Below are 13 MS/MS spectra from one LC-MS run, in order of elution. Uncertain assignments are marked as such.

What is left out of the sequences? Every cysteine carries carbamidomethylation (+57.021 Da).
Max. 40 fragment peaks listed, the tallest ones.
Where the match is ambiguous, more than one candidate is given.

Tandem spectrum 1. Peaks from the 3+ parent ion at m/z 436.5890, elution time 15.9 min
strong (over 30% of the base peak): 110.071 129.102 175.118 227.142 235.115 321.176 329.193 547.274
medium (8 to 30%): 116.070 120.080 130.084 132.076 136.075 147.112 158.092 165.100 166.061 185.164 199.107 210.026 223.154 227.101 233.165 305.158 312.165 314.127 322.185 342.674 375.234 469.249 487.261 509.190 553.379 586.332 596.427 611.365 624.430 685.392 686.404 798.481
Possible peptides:
- RVLIAAHGN[+0.9840]SLR, leaning
Ion assignments: 175.118 (y1), 110.071 (immonium H), 120.080 (b2-NH3^2), 375.234 (y3), 158.092 (y1-NH3), 233.165 (b4-NH3^2), 553.379 (b5), 342.674 (y6^2)

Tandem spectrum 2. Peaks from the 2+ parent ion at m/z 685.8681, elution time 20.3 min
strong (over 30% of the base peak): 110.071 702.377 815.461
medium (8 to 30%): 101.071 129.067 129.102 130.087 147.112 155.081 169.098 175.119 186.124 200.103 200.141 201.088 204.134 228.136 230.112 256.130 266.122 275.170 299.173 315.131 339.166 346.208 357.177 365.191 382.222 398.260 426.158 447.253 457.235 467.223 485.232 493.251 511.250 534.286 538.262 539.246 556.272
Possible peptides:
- GAAQ[+0.9840]NIIPASTGAAK, leaning
- GAAQN[+0.9840]IIPASTGAAK, doubtful
Too few site-determining ions to place the modification firmly.
Ion assignments under the best match: 702.377 (y8), 815.461 (y9), 200.103 (b3), 129.102 (y1-H2O), 534.286 (y6), 346.208 (y4), 147.112 (y1), 101.071 (a2), 129.067 (b2), 485.232 (internal PASTGA), 556.272 (b6), 230.112 (internal TGA), 447.253 (y5), 426.158 (b5-NH3), 201.088 (internal AQ[+0.9840]), 228.136 (internal NI), 538.262 (b6-H2O), 200.141 (y2-H2O), 315.131 (internal AQ[+0.9840]N), 539.246 (b6-NH3), 169.098 (internal PA), 130.087 (y1-NH3), 256.130 (internal PAS), 357.177 (internal Q[+0.9840]NI)

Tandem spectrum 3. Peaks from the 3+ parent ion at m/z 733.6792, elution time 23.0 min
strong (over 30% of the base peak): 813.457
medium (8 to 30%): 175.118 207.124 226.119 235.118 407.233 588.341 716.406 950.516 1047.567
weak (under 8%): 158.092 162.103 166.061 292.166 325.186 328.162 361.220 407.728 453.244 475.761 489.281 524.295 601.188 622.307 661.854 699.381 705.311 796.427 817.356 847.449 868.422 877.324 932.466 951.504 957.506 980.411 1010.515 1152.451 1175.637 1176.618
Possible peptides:
- GDYKD[-18.0106]NSDFGAPHPQVQSVR, doubtful
- GDYKDNSD[-18.0106]FGAPHPQVQSVR, doubtful
- GDYKDNS[-18.0106]DFGAPHPQVQSVR, doubtful
Too few site-determining ions to place the modification firmly.
Ion assignments under the best match: 813.457 (y7), 1047.567 (y9), 235.118 (internal PH), 207.124 (internal PH-CO), 588.341 (y5), 175.118 (y1), 226.119 (internal KD[-18.0106]), 950.516 (y8), 716.406 (y6), 407.233 (y7^2), 489.281 (y4), 661.854 (y12^2), 524.295 (y9^2), 796.427 (y7-NH3), 1175.637 (y11), 877.324 (b8), 292.166 (internal YK), 1152.451 (b11), 325.186 (internal PQV), 361.220 (y3), 868.422 (y16^2), 475.761 (y8^2), 699.381 (y6-NH3), 453.244 (internal PQVQ), 158.092 (y1-NH3), 932.466 (y17^2)

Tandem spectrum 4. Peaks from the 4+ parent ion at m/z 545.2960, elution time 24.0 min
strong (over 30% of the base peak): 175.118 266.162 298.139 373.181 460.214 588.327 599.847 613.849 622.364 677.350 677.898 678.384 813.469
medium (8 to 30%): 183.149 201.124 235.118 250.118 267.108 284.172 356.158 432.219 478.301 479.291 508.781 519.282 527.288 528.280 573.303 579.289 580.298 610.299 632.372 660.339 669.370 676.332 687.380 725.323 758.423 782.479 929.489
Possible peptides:
- RTDSLSSLRPIKVDSQE[-18.0106]HK, tentative
- RTDSLSSLRPIKVDS[-18.0106]QEHK, doubtful
- RTDSLSSLRPIKVD[-18.0106]SQEHK, doubtful
Too few site-determining ions to place the modification firmly.
Ion assignments under the best match: 460.214 (b4), 373.181 (b3), 677.898 (b12^2), 266.162 (y2-H2O), 613.849 (b11^2), 432.219 (a4), 573.303 (b5), 725.323 (y6), 610.299 (y5), 508.781 (b9^2), 660.339 (b6), 284.172 (y2), 356.158 (b3-NH3)

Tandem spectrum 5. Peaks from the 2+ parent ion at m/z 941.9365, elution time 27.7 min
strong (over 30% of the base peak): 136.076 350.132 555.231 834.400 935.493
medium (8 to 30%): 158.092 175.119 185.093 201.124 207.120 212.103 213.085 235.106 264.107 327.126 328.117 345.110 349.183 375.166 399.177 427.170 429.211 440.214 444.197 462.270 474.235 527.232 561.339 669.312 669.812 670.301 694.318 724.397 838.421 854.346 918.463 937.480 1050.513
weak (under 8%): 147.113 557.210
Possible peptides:
- YADLTEDQLPSCE[+14.0157]SLK, doubtful
Ion assignments: 834.400 (y7), 136.076 (immonium Y), 350.132 (b3), 235.106 (b2), 147.113 (y1)

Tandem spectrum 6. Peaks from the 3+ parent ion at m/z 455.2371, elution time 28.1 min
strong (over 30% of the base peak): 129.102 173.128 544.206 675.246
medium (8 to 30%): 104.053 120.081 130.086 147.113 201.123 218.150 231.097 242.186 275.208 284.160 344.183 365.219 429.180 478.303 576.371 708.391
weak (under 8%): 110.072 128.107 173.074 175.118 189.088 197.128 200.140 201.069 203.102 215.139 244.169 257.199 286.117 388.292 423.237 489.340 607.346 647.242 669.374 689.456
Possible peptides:
- M[+15.9949]ALD[-18.0106]DMISTLKK, tentative
- M[+15.9949]ALDD[-18.0106]MISTLKK, doubtful
Too few site-determining ions to place the modification firmly.
Ion assignments under the best match: 544.206 (b5), 129.102 (y1-H2O), 173.128 (internal IS-CO), 675.246 (b6), 104.053 (immonium M), 576.371 (y5), 147.113 (y1), 275.208 (y2), 429.180 (b4), 242.186 (internal LK), 201.123 (internal IS), 130.086 (y1-NH3), 215.139 (internal TL), 201.069 (b2-H2O), 388.292 (y3), 489.340 (y4), 257.199 (y2-H2O), 189.088 (internal ST), 689.456 (y6), 197.128 (internal TL-H2O)

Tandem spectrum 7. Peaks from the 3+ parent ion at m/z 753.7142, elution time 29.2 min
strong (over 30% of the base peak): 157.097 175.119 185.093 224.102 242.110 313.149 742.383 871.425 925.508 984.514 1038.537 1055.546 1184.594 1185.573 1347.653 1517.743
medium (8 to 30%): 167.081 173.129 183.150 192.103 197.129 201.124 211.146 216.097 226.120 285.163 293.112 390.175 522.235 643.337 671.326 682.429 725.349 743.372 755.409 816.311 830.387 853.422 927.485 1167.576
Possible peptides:
- AAVPSGASTGIYEALELRDND[-18.0106]K, doubtful
- AAVPSGASTGIYEALELRD[-18.0106]NDK, doubtful
Too few site-determining ions to place the modification firmly.
Ion assignments under the best match: 1347.653 (y11), 1055.546 (y9), 1184.594 (y10), 984.514 (y8), 313.149 (internal PSGA), 1517.743 (b16), 871.425 (y7), 226.120 (y2-H2O), 216.097 (internal SGA), 725.349 (y6-NH3), 853.422 (y15^2), 1167.576 (y10-NH3)

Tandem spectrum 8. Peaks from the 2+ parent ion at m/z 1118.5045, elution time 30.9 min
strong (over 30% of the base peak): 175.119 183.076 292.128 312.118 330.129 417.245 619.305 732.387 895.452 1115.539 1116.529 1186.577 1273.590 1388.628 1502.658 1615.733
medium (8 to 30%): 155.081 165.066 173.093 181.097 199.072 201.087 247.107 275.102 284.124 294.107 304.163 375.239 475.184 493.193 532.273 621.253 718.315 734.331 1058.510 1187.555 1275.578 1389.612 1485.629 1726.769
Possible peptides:
- [+42.0106]-ASEYQLNDSAGYYLSDLER, fairly confident
Ion assignments: 417.245 (y3), 312.118 (b3-H2O), 183.076 (b2-H2O), 1273.590 (y11), 330.129 (b3), 1115.539 (y9), 175.119 (y1), 1502.658 (y13), 895.452 (y7), 619.305 (y5), 292.128 (internal YQ), 1615.733 (y14), 732.387 (y6), 1186.577 (y10), 1388.628 (y12), 493.193 (b4), 532.273 (y4), 201.087 (b2), 1058.510 (y8), 621.253 (b5), 1485.629 (y13-NH3), 734.331 (b6), 304.163 (y2), 173.093 (a2), 475.184 (b4-H2O), 1726.769 (y15-NH3)

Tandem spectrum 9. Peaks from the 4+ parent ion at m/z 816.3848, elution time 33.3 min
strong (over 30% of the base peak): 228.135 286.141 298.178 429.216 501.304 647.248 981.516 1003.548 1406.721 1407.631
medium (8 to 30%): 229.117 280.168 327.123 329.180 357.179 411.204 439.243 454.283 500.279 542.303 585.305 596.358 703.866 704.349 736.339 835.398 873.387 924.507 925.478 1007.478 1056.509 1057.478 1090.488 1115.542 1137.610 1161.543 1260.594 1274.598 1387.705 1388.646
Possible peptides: no reliable match

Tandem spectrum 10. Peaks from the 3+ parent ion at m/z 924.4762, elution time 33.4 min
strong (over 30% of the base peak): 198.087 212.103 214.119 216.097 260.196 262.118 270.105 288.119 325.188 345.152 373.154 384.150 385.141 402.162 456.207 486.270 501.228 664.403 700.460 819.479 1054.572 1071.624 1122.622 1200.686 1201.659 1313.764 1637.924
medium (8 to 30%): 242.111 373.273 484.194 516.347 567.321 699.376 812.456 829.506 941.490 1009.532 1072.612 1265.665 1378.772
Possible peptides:
- DATNVGDEGGFAPNILENKEALE[+14.0157]LLK, tentative
Ion assignments: 212.103 (internal PN), 1637.924 (y14), 270.105 (b3-H2O), 216.097 (internal TN), 384.150 (b4-H2O), 325.188 (internal PNI), 501.228 (b5), 1313.764 (y11), 288.119 (b3), 819.479 (y14^2), 1200.686 (y10), 260.196 (y2), 402.162 (b4), 385.141 (b4-NH3), 198.087 (internal TN-H2O), 262.118 (internal GGF), 700.460 (y6), 214.119 (internal NV), 829.506 (y7), 516.347 (y4)

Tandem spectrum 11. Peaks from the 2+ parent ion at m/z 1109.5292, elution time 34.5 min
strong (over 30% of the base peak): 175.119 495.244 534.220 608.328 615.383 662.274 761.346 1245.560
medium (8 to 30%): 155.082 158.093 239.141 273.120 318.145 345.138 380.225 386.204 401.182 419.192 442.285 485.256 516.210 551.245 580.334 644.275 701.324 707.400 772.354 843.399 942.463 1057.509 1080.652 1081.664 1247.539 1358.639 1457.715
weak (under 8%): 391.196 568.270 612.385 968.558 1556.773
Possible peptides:
- [+26.0157]-AGYTDQVVIGMDVAASEFYR, fairly confident
Ion assignments: 175.119 (y1), 1245.560 (y11), 662.274 (b6), 534.220 (b5), 761.346 (b7), 942.463 (y8), 1358.639 (y12), 1457.715 (y13), 419.192 (b4), 318.145 (b3), 155.082 (b2), 485.256 (y3), 516.210 (b5-H2O), 345.138 (internal TDQ), 644.275 (b6-H2O), 843.399 (y7), 401.182 (b4-H2O), 1057.509 (y9), 772.354 (y6), 158.093 (y1-NH3), 701.324 (y5), 391.196 (a4), 1556.773 (y14)

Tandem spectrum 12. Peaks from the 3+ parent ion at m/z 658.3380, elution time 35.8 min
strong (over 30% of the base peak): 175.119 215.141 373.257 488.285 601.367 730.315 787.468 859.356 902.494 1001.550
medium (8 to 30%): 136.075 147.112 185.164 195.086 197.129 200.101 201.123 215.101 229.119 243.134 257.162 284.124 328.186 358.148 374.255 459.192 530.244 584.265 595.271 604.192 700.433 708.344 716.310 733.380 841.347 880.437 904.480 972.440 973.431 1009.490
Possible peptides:
- GHYTE[+14.0157]GAELVDSVLDVVR, leaning
- GHYTEGAE[+14.0157]LVDSVLDVVR, doubtful
Too few site-determining ions to place the modification firmly.
Ion assignments under the best match: 902.494 (y8), 601.367 (y5), 175.119 (y1), 859.356 (b8), 787.468 (y7), 373.257 (y3), 488.285 (y4), 1001.550 (y9), 730.315 (b7), 215.141 (internal EL-CO), 243.134 (internal EL), 358.148 (b3), 136.075 (immonium Y), 195.086 (b2), 972.440 (b9), 257.162 (y2-NH3), 700.433 (y6), 201.123 (internal LD-CO), 328.186 (internal LVD), 229.119 (internal LD), 841.347 (b8-H2O), 215.101 (internal VD), 459.192 (b4)

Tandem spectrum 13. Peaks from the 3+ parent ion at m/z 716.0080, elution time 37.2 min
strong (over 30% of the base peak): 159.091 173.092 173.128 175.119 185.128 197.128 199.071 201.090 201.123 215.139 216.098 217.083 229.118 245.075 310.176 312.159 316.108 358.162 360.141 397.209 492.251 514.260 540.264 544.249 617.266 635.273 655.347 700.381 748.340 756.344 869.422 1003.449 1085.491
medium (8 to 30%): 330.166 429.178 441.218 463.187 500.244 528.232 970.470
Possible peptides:
- TAFDEAIAELDTLSEE[+14.0157]SYK, leaning
- TAFDEAIAELDTLSE[+14.0157]ESYK, doubtful
Too few site-determining ions to place the modification firmly.
Ion assignments under the best match: 756.344 (y6), 397.209 (y3), 173.092 (b2), 540.264 (y4), 635.273 (b6), 310.176 (y2), 358.162 (internal ELD), 617.266 (b6-H2O), 360.141 (internal SEE[+14.0157]), 1085.491 (y9), 748.340 (b7), 869.422 (y7), 330.166 (internal LDT), 970.470 (y8)

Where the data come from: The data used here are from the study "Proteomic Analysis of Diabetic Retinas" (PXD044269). Derived from Mus musculus. Recorded for this sample: strain: C57BL/6J; material: retina; extract: global proteome (no glycan enrichment). Protease: trypsin. Acquisition: HCD on LTQ Orbitrap Velos.